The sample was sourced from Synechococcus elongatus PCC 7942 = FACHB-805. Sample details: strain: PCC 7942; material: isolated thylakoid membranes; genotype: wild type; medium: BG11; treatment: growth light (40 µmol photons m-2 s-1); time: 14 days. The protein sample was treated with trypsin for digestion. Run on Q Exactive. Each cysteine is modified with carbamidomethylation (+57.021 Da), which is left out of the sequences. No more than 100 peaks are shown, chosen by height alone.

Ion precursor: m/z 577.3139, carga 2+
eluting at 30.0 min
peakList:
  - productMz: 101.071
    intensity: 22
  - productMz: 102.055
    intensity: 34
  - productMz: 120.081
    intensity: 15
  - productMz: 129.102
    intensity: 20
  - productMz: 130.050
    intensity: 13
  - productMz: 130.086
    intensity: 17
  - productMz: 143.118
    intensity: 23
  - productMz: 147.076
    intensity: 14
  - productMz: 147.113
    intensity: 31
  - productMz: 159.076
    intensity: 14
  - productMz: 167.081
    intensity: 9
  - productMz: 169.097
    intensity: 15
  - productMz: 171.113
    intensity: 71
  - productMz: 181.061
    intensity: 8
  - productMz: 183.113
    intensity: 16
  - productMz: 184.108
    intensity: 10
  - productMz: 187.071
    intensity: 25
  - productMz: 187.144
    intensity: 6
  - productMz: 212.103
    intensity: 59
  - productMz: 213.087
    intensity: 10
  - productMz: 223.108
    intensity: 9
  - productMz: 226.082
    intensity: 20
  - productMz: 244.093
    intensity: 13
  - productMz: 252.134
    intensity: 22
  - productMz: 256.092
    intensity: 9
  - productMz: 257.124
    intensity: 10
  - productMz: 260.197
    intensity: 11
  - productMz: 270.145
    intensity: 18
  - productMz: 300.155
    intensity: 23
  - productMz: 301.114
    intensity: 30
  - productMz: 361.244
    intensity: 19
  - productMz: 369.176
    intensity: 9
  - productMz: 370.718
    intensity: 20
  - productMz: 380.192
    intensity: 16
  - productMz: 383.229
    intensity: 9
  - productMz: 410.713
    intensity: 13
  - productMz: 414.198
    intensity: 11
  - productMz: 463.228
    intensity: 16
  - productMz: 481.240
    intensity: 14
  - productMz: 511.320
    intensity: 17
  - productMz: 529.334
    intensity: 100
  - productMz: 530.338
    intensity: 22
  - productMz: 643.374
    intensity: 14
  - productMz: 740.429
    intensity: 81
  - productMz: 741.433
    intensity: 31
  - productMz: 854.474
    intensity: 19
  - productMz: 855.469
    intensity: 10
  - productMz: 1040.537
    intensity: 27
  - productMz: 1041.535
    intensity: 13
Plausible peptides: {"IGQ(deam)NPNPATIK": "secure"}
Explained intensity: 77%; Cleavages seen: 9 of 10; Observed mass: 1152.613 Da; Stretches of unproven order: P7-A8
Fragment annotation: 129.10: y1-H2O | 130.09: y1-NH3 | 143.12: a2 | 147.11: y1 | 159.08: int. GQ(deam)-CO | 169.10: int. PA | 171.11: b2 | 184.11: int. NP-CO | 187.07: int. GQ(deam) | 212.10: int. NP | 244.09: int. Q(deam)N | 252.13: int. PAT-H2O | 260.20: y2 | 270.15: int. PAT | 300.16: b3 | 301.11: int. GQ(deam)N | 361.24: y3 | 370.72: y7^2+ | 380.19: int. PNPA | 383.23: int. PATI | 414.20: b4 | 481.24: int. PNPAT | 511.32: y5-H2O | 529.33: y5 | 530.34: y5 M+1 | 643.37: y6 | 740.43: y7 | 741.43: y7 M+1 | 854.47: y8 | 1040.54: y10 | 1041.54: y10 M+1